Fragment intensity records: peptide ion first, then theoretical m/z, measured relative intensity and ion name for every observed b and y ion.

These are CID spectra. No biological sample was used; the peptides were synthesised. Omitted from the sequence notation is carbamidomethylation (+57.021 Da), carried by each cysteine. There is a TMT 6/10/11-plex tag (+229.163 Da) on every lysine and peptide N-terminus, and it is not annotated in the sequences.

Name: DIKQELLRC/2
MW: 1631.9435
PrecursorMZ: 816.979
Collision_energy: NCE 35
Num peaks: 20
335.15 1 y2
345.20 10 b1
409.71 1 y6^2+
448.23 2 y3
458.28 5 b2
472.30 2 b4^2+
536.82 5 b5^2+
561.32 12 y4
588.34 4 y7^2+
593.37 9 b6^2+
644.88 100 y8^2+
649.91 12 b7^2+
690.36 3 y5
727.96 47 b8^2+
943.60 5 b4
1072.64 13 b5
1175.68 4 y7
1185.72 3 b6
1288.76 8 y8
1298.81 4 b7

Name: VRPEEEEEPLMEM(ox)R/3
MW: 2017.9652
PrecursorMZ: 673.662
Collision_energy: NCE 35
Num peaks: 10
322.15 10 y2
420.74 10 b5^2+
485.34 20 b2
549.79 20 b7^2+
614.31 60 b8^2+
719.37 30 b10^2+
784.90 20 b11^2+
792.37 20 y6
849.42 100 b12^2+
921.42 10 y7

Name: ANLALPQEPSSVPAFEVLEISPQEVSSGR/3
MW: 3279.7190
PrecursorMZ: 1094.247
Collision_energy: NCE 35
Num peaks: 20
406.20 3 y4
415.25 1 b2
505.27 1 y5
528.33 4 b3
599.37 12 b4
712.46 73 b5
859.43 44 y8
922.97 5 y17^2+
937.57 4 b7
946.46 100 y9
1059.54 12 y10
1066.61 17 b8
1188.59 11 y11
1285.14 12 y24^2+
1301.67 4 y12
1337.73 2 b11
1341.68 2 y25^2+
1400.74 2 y13
1436.79 27 b12
1844.94 3 y17